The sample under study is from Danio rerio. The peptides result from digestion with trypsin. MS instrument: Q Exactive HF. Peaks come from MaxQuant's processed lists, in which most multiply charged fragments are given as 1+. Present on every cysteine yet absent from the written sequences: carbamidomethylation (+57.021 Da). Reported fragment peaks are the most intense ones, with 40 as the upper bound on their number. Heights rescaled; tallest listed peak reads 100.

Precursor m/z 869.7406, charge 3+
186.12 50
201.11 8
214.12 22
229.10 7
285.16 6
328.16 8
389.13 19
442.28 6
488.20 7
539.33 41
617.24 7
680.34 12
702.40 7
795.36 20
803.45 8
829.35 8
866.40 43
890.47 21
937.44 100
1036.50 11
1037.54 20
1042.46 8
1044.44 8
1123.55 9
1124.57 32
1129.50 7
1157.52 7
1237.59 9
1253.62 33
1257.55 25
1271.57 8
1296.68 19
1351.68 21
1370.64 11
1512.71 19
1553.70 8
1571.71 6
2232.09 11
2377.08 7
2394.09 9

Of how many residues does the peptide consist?
25 residues.

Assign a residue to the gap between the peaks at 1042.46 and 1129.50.
Observed difference: 87.04. Matching residue: serine (S). Residue mass: 87.03.

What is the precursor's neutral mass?
Computed: 2606.200 Da. Method: (m/z − 1.00728) × 3.

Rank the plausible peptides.
NVADDYNHISGALNSVAADNNSAFK - near certain

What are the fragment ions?
937.44 y9
186.12 a2
866.40 y8
1257.55 b12
214.12 b2
795.36 y7
680.34 y6
1370.64 b13
1036.50 y10
2394.09 y23
1237.59 y12
1123.55 y11
1553.70 b15-H2O
1042.46 b9
2377.08 y23-NH3
1129.50 b10
1157.52 b23(2+)
1571.71 b15
285.16 b3

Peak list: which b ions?
b2, b3, b9, b10, b12, b13, b15 and b23.

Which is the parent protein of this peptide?
Sorting nexin (snx5, Q803H8), residues 234 to 258.

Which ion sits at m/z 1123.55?
m/z 1123.55 corresponds to y11, i.e. the last 11 residues (SVAADNNSAFK), charge 1+.

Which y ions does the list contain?
y6, y7, y8, y9, y10, y11, y12 and y23.